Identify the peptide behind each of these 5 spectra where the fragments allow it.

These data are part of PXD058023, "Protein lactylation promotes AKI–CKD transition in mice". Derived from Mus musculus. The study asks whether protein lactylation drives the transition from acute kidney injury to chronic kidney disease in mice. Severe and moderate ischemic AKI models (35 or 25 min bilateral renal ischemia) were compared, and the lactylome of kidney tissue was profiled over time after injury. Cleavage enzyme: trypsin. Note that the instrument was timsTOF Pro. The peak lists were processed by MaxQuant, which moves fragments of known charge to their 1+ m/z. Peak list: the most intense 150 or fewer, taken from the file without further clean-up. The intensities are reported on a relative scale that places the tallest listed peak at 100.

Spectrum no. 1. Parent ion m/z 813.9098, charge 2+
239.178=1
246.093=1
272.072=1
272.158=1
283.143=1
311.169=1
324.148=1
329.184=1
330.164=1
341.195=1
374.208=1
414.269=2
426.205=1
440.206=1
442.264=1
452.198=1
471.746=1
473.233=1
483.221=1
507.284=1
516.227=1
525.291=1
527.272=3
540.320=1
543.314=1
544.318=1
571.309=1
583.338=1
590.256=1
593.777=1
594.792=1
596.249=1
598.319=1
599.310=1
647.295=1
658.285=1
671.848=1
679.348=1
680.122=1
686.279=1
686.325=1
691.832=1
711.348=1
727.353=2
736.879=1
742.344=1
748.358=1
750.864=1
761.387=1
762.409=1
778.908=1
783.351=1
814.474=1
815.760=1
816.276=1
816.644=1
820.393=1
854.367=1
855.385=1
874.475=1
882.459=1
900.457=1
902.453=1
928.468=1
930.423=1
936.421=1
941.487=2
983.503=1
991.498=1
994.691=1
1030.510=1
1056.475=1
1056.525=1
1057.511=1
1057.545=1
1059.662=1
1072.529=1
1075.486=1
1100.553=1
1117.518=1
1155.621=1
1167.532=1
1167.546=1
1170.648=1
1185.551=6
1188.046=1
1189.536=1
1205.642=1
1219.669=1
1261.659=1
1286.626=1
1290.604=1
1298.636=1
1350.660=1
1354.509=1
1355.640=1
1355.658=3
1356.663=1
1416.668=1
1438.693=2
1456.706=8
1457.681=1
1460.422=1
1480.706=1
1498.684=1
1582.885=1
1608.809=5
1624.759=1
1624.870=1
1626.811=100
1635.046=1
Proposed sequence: GITGIEDK[hydroxyisobutyryl]EAWHGK (toss-up)
Measured neutral mass: 1625.805 Da
What each peak is: 341.195 [y(3)]; 527.272 [y(4)]; 727.353 [y(6)]; 941.487 [y(7)]; 1185.551 [y(9)]; 1298.636 [y(10)]; 1355.658 [y(11)]; 1456.706 [y(12)]; 272.158 [b(3)]; 329.184 [b(4)]; 442.264 [b(5)]; 571.309 [b(6)]; 1100.553 [b(10)]; 1286.626 [b(11)]; 1480.706 [b(13)]; 1167.546 [y(9)-H2O]; 1438.693 [y(12)-H2O]; 311.169 [b(4)-H2O]; 882.459 [b(8)-H2O]; 414.269 [a(5)]; 543.314 [a(6)]; 1626.811 [precursor]; 1356.663 [y(11) iso1]

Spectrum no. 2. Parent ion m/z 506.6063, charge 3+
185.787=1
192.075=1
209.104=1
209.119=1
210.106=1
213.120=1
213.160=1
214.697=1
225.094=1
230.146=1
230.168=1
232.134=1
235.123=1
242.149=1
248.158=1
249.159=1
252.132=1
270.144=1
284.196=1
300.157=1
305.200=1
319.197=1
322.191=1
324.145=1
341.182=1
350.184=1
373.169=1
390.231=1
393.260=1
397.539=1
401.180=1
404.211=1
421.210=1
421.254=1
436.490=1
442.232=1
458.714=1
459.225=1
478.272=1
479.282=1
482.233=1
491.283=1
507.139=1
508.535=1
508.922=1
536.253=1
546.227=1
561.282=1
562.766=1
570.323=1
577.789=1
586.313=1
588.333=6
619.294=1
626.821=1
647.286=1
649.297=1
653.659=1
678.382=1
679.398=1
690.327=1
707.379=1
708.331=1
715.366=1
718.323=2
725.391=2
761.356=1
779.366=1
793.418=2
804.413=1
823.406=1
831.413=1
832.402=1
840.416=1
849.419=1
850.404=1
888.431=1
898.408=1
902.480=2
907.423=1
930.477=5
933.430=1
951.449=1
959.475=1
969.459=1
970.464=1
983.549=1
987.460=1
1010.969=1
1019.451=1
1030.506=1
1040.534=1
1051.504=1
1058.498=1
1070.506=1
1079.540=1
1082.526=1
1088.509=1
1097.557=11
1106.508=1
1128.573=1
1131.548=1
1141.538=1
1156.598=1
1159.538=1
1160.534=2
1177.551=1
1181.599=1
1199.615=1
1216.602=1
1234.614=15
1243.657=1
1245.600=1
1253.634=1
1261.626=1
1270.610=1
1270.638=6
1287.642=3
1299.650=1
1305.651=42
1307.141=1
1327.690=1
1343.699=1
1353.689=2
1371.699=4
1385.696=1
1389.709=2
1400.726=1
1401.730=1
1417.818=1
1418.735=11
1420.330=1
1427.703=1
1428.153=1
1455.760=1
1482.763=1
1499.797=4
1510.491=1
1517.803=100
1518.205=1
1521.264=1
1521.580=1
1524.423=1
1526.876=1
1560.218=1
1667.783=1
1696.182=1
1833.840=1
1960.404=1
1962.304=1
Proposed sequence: VIAHGK[Lactyl]DHPTAATK (likely)
Measured neutral mass: 1516.797 Da
What each peak is: 248.158 [y(2)]; 319.197 [y(3)]; 390.231 [y(4)]; 491.283 [y(5)]; 588.333 [y(6)]; 725.391 [y(7)]; 840.416 [y(8)]; 1040.534 [y(9)]; 1097.557 [y(10)]; 1234.614 [y(11)]; 1305.651 [y(12)]; 1418.735 [y(13)]; 213.160 [b(2)]; 284.196 [b(3)]; 421.254 [b(4)]; 478.272 [b(5)]; 793.418 [b(7)]; 930.477 [b(8)]; 1128.573 [b(10)]; 1199.615 [b(11)]; 1371.699 [b(13)]; 230.146 [y(2)-H2O]; 570.323 [y(6)-H2O]; 707.379 [y(7)-H2O]; 1079.540 [y(10)-H2O]; 1216.602 [y(11)-H2O]; 1287.642 [y(12)-H2O]; 1400.726 [y(13)-H2O]; 1181.599 [b(11)-H2O]; 1253.634 [b(12)-NH3]; 626.821 [b(12)-H2O++]; 1353.689 [b(13)-H2O]; 393.260 [a(4)]; 902.480 [a(8)]; 1343.699 [a(13)]; 1517.803 [precursor]; 209.104 [int. AH]; 252.132 [int. PTA-H2O]; 270.144 [int. PTA]; 341.182 [int. PTAA]; 373.169 [int. GK[Lactyl]D]; 442.232 [int. PTAAT]; 210.106 [int. AH iso1]; 249.159 [y(2) iso1]; 1401.730 [y(13)-H2O iso1]

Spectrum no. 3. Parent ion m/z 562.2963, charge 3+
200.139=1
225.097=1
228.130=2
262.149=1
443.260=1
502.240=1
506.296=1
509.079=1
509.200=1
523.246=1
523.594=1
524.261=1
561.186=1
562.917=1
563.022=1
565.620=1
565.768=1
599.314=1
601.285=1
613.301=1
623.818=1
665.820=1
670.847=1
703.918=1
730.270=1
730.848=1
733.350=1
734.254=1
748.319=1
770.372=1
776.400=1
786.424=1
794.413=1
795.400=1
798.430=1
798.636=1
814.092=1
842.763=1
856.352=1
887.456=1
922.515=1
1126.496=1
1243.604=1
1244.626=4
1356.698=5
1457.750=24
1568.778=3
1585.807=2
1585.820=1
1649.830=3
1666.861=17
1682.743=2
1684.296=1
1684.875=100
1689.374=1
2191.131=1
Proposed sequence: VQTLLQDHK[hydroxyisobutyryl]HHDK (long shot)
Measured neutral mass: 1683.867 Da
What each peak is: 887.456 [y(6)]; 565.768 [y(8)++]; 1243.604 [y(9)]; 1356.698 [y(10)]; 1457.750 [y(11)]; 1585.807 [y(12)]; 228.130 [b(2)]; 798.430 [b(7)]; 733.350 [y(5)-NH3]; 613.301 [y(9)-H2O++]; 1568.778 [y(12)-NH3]; 200.139 [a(2)]; 1684.875 [precursor]

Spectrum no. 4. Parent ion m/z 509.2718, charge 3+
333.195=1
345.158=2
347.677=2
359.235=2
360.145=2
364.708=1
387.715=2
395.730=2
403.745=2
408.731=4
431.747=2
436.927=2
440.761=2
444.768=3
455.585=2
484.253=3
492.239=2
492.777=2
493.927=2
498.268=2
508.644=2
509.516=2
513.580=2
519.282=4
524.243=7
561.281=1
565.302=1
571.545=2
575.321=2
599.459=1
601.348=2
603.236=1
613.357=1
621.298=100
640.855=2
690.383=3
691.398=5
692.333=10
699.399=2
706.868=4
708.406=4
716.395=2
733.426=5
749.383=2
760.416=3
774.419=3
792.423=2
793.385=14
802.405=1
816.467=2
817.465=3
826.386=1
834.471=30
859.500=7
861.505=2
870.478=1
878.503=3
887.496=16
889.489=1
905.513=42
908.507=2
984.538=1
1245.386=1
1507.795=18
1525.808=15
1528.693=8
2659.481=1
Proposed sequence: IKNYK[hydroxyisobutyryl]TAPFDSR (very likely)
Modified residues: hydroxyisobutyrylation on K5
Elemental formula: C69H108N18O21
Calculated mass: 1524.7936 Da
Bond coverage: 7 of 11
Protein: Cytochrome c oxidase subunit 6B1 (Cox6b1, P56391)
Protein positions: 9-20
Measured neutral mass: 1524.794 Da
What each peak is: 524.243 [y(4)]; 621.298 [y(5)]; 692.333 [y(6)]; 793.385 [y(7)]; 706.868 [y(11)++]; 519.282 [b(4)]; 733.426 [b(5)]; 834.471 [b(6)]; 905.513 [b(7)]; 575.321 [b(9)++]; 360.145 [y(3)-NH3]; 716.395 [b(5)-NH3]; 816.467 [b(6)-H2O]; 408.731 [b(6)-H2O++]; 887.496 [b(7)-H2O]; 984.538 [b(8)-H2O]; 492.777 [b(8)-H2O++]; 1525.808 [precursor]

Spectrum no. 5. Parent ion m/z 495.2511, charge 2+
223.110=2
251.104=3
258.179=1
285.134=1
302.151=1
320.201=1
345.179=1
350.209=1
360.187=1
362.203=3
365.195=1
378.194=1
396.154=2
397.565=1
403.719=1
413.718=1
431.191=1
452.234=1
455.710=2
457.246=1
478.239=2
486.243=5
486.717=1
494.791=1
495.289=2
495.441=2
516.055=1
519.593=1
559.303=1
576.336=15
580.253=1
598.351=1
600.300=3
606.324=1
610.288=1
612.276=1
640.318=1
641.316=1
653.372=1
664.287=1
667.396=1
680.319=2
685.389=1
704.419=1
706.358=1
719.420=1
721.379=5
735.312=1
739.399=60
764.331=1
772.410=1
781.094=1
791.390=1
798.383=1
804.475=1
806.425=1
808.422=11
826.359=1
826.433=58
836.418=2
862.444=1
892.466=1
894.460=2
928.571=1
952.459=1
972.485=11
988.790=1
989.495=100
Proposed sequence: YSYK[hydroxyisobutyryl]NTK (very likely)
Modified residues: hydroxyisobutyrylation on K4
Elemental formula: C45H68N10O15
Calculated mass: 988.4866 Da
Bond coverage: 4 of 6
Measured neutral mass: 988.488 Da
What each peak is: 362.203 [y(3)]; 576.336 [y(4)]; 739.399 [y(5)]; 826.433 [y(6)]; 413.718 [y(6)++]; 251.104 [b(2)]; 345.179 [y(3)-NH3]; 559.303 [y(4)-NH3]; 721.379 [y(5)-H2O]; 808.422 [y(6)-H2O]; 396.154 [b(3)-H2O]; 610.288 [b(4)-H2O]; 826.359 [b(6)-NH3]; 223.110 [a(2)]; 486.243 [precursor-H2O++]; 989.495 [precursor]